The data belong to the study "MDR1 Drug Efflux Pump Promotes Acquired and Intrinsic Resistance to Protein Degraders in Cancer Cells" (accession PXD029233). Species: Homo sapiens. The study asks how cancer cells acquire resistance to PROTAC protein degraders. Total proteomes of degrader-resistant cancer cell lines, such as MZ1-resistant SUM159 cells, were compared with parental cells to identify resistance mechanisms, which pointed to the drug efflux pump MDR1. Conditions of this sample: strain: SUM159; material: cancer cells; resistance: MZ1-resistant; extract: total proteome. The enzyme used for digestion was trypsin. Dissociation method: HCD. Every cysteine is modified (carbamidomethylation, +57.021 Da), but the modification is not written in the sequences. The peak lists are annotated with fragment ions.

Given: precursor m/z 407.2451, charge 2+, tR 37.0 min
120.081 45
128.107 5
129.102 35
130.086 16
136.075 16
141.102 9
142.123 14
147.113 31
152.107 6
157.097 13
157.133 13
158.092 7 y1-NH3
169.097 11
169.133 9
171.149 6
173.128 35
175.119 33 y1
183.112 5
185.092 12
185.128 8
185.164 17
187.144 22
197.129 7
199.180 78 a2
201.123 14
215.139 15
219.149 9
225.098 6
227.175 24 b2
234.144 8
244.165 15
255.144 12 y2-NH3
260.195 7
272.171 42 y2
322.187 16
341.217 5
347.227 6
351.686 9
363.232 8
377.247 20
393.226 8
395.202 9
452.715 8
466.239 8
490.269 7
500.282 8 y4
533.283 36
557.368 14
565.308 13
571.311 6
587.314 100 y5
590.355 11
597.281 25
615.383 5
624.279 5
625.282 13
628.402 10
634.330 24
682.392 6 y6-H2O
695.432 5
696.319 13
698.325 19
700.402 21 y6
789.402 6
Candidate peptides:
#1 ILSVEPR: highly likely
Modifications: none | Molecular formula: C36H64N10O11 | Monoisotopic mass: 812.4756 Da | Precursor mass error: +0.1 ppm | Backbone bonds with an ion: 5 of 6 | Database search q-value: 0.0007